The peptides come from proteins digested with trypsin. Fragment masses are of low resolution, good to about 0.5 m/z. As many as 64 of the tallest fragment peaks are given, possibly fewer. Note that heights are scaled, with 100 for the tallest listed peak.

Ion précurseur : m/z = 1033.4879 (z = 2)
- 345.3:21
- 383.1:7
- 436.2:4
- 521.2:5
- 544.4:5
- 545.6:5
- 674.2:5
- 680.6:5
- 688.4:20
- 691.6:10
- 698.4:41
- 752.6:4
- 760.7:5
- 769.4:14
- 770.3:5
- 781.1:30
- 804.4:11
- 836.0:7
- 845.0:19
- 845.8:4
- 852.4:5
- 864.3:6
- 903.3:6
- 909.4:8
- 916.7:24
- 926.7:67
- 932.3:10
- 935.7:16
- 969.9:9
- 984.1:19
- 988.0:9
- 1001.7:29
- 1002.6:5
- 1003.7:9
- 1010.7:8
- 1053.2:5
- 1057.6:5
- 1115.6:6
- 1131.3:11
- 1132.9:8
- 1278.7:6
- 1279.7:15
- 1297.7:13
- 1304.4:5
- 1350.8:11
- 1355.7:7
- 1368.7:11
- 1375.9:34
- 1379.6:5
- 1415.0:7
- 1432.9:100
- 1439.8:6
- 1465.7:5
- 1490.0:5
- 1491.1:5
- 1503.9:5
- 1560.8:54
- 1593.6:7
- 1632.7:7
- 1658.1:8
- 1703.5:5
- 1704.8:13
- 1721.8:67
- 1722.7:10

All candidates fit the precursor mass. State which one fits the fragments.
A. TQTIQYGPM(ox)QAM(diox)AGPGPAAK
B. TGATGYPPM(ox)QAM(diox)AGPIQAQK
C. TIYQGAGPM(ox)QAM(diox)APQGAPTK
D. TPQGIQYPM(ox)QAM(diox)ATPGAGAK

C (TIYQGAGPM(ox)QAM(diox)APQGAPTK). How many b and y ions does each candidate match? 0 for A, 0 for B, 23 for C and 2 for D.

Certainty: fairly confident
Peaks accounted for: 345.3 [y3], 674.2 [b7-NH3], 688.4 [y13 2+], 691.6 [b7], 698.4 [y7], 769.4 [y8], 781.1 [y16 2+], 836.0 [y17-H2O 2+], 845.0 [y17 2+], 926.7 [y18 2+], 932.3 [y9], 935.7 [b9], 1003.7 [y10], 1278.7 [y12], 1279.7 [b12-H2O], 1297.7 [b12], 1350.8 [b13-H2O], 1368.7 [b13], 1375.9 [y13], 1432.9 [y14], 1465.7 [b14], 1503.9 [y15], 1560.8 [y16], 1593.6 [b15], 1632.7 [b16-H2O], 1704.8 [b17-NH3], 1721.8 [b17], 1722.7 [b17 iso1]